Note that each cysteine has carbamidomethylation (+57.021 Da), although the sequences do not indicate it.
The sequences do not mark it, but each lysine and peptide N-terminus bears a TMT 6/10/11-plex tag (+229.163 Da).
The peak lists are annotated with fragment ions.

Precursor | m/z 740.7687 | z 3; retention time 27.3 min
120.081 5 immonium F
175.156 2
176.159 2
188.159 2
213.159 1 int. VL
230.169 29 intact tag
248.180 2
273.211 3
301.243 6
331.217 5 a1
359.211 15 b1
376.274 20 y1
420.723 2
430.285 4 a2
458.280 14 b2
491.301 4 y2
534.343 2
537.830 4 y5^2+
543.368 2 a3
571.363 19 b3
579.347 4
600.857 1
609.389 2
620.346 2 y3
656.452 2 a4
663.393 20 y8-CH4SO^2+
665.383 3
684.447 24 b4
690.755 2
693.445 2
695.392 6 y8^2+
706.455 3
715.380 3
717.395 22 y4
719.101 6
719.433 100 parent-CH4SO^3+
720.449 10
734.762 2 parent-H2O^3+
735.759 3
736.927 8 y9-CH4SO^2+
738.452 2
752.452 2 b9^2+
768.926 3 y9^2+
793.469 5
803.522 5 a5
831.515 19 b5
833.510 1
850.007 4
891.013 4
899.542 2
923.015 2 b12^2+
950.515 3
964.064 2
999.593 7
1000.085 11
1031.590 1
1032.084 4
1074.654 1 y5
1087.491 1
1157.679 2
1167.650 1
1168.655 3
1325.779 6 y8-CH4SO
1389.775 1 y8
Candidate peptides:
1. EVLLFPAM(+15.99)KPEDK (99%)
Mods: oxidation on M8
Molecular formula: C94[13C]12H173N18[15N]3O27S
Theoretical neutral mass: 2219.2844 Da
Precursor mass error: -0.1 ppm
Explained intensity: 76%
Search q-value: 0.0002
Order taken from the database: P6-M8

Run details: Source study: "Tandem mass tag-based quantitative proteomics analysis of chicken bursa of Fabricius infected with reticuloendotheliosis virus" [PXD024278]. Material from Gallus gallus was analysed. Experimental condition: strain: specific-pathogen-free chicken; material: bursa of Fabricius; fraction: 5. Protease used: trypsin. Mass spectrometer Q Exactive Plus, fragmentation HCD.